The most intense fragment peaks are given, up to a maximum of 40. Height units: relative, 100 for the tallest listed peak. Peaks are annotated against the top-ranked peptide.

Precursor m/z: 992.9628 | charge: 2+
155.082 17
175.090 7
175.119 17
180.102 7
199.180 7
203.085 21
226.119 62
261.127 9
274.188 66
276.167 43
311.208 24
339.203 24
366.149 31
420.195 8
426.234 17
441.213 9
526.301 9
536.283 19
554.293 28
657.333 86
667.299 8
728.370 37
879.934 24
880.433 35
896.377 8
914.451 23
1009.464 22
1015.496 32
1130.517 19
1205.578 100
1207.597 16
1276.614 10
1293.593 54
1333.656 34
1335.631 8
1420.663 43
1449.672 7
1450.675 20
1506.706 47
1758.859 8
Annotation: y1 (175.119), y2 (274.188), y7 (657.333), y8 (728.370), y9 (914.451), y10 (1015.496), y11 (1130.517), y12 (1293.593), y14 (1449.672), y15 (1506.706), b2 (203.085), b3 (366.149), a2 (175.090), internal PG (155.082), internal APG (226.119)
Leading candidate: AMYIGGVYDTWAPGGGDVR
Confidence: 0.50
Lower-ranked matches: AMYLGGVYDTWAPGGGDVR - 0.50
Leucine and isoleucine cannot be told apart here.
Neutral mass: 1983.911 Da

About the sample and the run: Enzymatic digestion was performed using trypsin. For these measurements the instrument was Q Exactive.